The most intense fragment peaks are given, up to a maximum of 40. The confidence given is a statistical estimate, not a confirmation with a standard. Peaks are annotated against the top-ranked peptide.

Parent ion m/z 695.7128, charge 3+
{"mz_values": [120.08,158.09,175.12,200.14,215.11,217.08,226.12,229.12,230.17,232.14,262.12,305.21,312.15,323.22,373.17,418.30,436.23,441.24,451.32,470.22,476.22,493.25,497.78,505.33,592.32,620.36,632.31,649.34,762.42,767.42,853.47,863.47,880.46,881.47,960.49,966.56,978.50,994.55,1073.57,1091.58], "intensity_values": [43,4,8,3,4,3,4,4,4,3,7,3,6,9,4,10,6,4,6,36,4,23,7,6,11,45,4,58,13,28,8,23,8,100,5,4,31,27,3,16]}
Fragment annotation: b5 (881.47); y7 (649.34); b3 (620.36); immonium F (120.08); y10 (978.50); b4 (767.42); b6 (994.55); y5 (493.25); y9 (863.47); y11 (1091.58); y8 (762.42); y6 (592.32); b1 (418.30); y1 (175.12); a5 (853.47); int. FN (262.12); y4 (436.23); b2 (505.33); y10-H2O (960.49); int. ID (229.12); y2-NH3 (215.11); y5-NH3 (476.22); a6 (966.56); y7-NH3 (632.31); y1-NH3 (158.09); y11-H2O (1073.57); cleaved tag (305.21); int. DT (217.08); y2 (232.14)
Sequence: [+304.2071]-LSDFNIIDTLGVGGFGR (very strong)
Calculated monoisotopic mass: 2084.1227 Da; Mass error: -2.9 ppm; Matched intensity: 85%; Bond coverage: 15 of 16; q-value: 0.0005; Protein match: cGMP-dependent protein kinase 1 (PRKG1, Q13976); Protein's organism: Homo sapiens; Measured neutral mass: 2084.117 Da; Residues the ladder does not order: G14-F15

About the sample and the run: The sample was sourced from Homo sapiens. Peptides were generated by digestion with trypsin. Spectra were acquired by HCD fragmentation; the instrument was Orbitrap Exploris 480.